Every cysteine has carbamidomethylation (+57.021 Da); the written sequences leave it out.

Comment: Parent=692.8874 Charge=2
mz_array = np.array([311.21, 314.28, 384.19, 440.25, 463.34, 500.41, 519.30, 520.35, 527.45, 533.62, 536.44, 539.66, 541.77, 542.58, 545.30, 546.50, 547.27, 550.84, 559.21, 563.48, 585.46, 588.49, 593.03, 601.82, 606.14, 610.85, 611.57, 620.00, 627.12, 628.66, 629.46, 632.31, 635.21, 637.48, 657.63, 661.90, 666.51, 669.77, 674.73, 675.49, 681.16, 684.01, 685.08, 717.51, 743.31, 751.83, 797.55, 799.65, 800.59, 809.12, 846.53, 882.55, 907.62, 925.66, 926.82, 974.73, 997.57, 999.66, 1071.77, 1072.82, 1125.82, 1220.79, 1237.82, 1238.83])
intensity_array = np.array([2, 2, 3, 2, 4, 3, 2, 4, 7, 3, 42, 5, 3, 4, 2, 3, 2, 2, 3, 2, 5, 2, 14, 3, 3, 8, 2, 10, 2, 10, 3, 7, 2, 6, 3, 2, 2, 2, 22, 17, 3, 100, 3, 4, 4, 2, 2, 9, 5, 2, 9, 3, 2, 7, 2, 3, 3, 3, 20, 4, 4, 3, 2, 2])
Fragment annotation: y(5) = 588.49, y(6) +E = 717.51, y(7) +E = 846.53, y(8) +K = 974.73, y(9) +P = 1071.77, y(9)++ = 536.44, y(10)++ +L = 593.03, y(11)++ +A = 628.66, b(3) +EAL = 314.28, b(7) = 797.55, b(9) +AE = 997.57, b(10) +K = 1125.82, y(4)-NH3 = 500.41, y(11)-H2O = 1237.82, b(11)-H2O = 1220.79, precursor-H2O++ = 684.01, y(9) isotope = 1072.82
Call: EALPKEEAEKLK
Assignment confidence: 99%
Chemical formula: C61H105N15O21 | Theoretical neutral mass: 1383.7609 Da | Intensity explained: 53% | Bond coverage: 9 of 11 | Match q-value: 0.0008 | Protein: Large ribosomal subunit protein bL12 (rplL, A6QEJ2) | Species: Staphylococcus aureus | Observed mass: 1383.760 Da | Stretches of unproven order: A8-E9, L11-K12

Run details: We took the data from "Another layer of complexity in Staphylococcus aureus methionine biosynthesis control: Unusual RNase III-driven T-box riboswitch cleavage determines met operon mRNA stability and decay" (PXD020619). The sample comes from Staphylococcus aureus subsp. aureus str. Newman. Cleavage enzyme: trypsin. Tandem mass spectra were obtained by CID. Fragment masses are of low resolution, good to about 0.5 m/z.